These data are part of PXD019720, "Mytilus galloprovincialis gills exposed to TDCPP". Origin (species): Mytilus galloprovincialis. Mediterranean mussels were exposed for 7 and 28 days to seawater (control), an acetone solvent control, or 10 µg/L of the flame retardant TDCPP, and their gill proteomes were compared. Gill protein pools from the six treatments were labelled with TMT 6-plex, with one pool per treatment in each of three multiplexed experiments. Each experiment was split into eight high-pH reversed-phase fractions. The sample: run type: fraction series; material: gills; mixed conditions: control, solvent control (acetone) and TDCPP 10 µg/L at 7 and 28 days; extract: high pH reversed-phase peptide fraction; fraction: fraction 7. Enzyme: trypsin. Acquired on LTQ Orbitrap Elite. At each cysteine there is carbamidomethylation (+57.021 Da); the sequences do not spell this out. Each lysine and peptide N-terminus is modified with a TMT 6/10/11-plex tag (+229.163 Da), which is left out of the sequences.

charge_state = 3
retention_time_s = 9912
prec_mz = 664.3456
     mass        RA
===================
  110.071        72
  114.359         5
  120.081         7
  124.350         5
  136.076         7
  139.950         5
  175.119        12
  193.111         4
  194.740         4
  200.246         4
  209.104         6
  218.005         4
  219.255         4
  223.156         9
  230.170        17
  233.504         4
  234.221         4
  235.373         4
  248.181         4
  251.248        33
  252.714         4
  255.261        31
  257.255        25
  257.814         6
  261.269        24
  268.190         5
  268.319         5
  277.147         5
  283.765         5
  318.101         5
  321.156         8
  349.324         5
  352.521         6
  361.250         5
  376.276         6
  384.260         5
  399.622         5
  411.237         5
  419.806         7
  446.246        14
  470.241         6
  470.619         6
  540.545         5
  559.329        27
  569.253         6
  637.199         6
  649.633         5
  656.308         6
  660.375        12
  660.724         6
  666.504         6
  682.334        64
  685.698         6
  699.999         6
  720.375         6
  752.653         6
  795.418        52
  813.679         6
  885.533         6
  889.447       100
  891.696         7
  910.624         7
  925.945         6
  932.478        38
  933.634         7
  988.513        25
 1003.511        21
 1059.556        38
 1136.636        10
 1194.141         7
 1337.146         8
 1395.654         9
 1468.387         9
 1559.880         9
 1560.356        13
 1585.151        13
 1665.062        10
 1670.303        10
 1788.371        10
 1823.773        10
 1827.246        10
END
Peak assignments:
175.119  y1 +R
569.253  y4 +ACY
682.334  y5 +L
795.418  y6 +I
932.478  y7 +H
1003.511  y8 +A
446.246  b2 +ES
559.329  b3 +I
660.375  b4 +T
889.447  b6 +ND
988.513  b7 +V
1059.556  b8 +A
321.156  y2-17
209.104  internal-AH
110.071  imm. H
136.076  imm. Y
230.170  whole tag
Putative IDs:
- ESITNDVAHILACYR | 0.99
PTMs: only the fixed ones
Molecular formula: C83[13C]4H140N23[15N]O27S
Calculated mass: 1990.0145 Da
Precursor mass error: +0.2 ppm
Intensity explained: 51%
Bonds covered: 10 of 14
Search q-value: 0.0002
Species: Mytilus galloprovincialis